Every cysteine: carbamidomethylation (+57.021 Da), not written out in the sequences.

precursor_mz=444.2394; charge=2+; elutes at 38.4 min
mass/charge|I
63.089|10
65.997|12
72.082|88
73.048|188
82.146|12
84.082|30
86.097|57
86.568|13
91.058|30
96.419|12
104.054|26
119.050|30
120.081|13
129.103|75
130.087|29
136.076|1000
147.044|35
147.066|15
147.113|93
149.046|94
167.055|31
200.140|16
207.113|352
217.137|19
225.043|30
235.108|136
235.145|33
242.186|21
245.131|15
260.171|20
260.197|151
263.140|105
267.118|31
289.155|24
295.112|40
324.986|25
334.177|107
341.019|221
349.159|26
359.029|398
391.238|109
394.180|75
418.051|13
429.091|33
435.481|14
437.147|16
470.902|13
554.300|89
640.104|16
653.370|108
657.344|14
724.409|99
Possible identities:
* YAVYMLK - 99%
PTMs: none
Chemical formula: C43H66N8O10S
Matched intensity: 68%
Backbone bonds with an ion: 6 of 6
Source protein: Glyceraldehyde-3-phosphate dehydrogenase (FUG_LOCUS356247, A0A2H3FL45)
Species: Gibberella zeae
Cleavage: one end was not made by the enzyme
Order taken from the database: none
Fragment assignments:
ion	m/z
imm V	72.08
imm K-NH3	84.08
imm L/I	86.10
imm M	104.05
y1-H2O	129.10
y1-NH3	130.09
imm Y	136.08
y1	147.11
a2	207.11
internal-ML-CO	217.14
b2	235.11
internal-VY-CO	235.15
y2-H2O	242.19
internal-ML	245.13
y2	260.20
internal-VY	263.14
internal-YM-CO	267.12
internal-YM	295.11
b3	334.18
y3	391.24
internal-VYM	394.18
y4	554.30
y5	653.37
y6	724.41

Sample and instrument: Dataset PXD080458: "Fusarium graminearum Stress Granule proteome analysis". This one is from Fusarium graminearum. Sample details: extract: stress granule-enriched fraction. Digestion protease: trypsin. Spectra were acquired on Q Exactive.